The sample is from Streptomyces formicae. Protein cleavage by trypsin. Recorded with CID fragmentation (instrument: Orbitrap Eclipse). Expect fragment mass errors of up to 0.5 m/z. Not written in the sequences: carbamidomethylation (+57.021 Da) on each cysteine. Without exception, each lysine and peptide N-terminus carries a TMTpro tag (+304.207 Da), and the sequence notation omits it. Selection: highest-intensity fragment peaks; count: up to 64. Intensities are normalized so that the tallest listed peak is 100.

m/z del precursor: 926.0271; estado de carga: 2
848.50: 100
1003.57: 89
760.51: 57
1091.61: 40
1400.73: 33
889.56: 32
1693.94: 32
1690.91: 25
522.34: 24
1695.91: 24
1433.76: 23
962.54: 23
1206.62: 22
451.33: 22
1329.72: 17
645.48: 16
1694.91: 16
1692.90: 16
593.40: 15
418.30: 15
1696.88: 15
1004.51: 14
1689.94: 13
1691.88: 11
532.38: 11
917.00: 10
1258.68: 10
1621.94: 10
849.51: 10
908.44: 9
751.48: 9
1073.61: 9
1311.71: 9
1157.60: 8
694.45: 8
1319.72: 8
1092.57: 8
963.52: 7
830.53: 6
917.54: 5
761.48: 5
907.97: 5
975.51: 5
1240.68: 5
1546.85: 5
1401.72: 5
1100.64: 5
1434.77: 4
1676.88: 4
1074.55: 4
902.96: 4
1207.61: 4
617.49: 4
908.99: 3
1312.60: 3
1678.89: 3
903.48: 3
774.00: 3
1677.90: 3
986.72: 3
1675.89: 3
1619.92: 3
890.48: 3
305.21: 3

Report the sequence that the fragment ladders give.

The neutral mass of the precursor (m/z 926.0271, 2+) is 1850.040 Da.

We read the y series from the C-terminus, starting from water plus a proton (19.018):
y1 451.33: +432.31 = K(+304.21)
y2 522.34: +71.01 = A
y3 593.40: +71.06 = A
y4 694.45: +101.05 = T
y5 751.48: +57.03 = G
y6 848.50: +97.02 = P
y7 962.54: +114.04 = N
y8 1091.61: +129.07 = E
y9 1206.62: +115.01 = D
y10 1319.72: +113.10 = L/I
y11 1433.76: +114.04 = N
Step from the last y ion to MH+: 417.29 = L/I with the terminal +304.21

Reading from the N-terminal end, the b series starts at a proton (1.007):
b1 418.30: +417.29 = L/I with the terminal +304.21
b2 532.38: +114.08 = N
b3 645.48: +113.10 = L/I
b4 760.51: +115.03 = D
b5 889.56: +129.05 = E
b6 1003.57: +114.01 = N
b7 1100.64: +97.07 = P
b8 1157.60: +56.96 = G
b9 1258.68: +101.08 = T
b10 1329.72: +71.04 = A
b11 1400.73: +71.01 = A
The whole peptide (MH+ - H2O) lies 432.31 above the last b ion, matching K(+304.21)

The assignment is LNIDENPGTAAK, and calculation gives its mass as 1850.039 Da. Telling L from I takes more than these masses.

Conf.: 99%
Marked peaks: 451.33 = y1, 522.34 = y2, 593.40 = y3, 694.45 = y4, 751.48 = y5, 848.50 = y6, 962.54 = y7, 1091.61 = y8, 1206.62 = y9, 1319.72 = y10, 1433.76 = y11, 418.30 = b1, 532.38 = b2, 645.48 = b3, 760.51 = b4, 889.56 = b5, 1003.57 = b6, 1100.64 = b7, 1157.60 = b8, 1258.68 = b9, 1329.72 = b10, 1400.73 = b11, 830.53 = y6-H2O, 1073.61 = y8-H2O, 1240.68 = b9-H2O, 1311.71 = b10-H2O, 617.49 = a3, 975.51 = a6, 917.00 = p-H2O^2+, 761.48 = b4 M+1, 849.51 = y6 M+1, 890.48 = b5 M+1, 963.52 = y7 M+1, 1004.51 = b6 M+1, 1092.57 = y8 M+1, 1207.61 = y9 M+1, 1401.72 = b11 M+1, 1434.77 = y11 M+1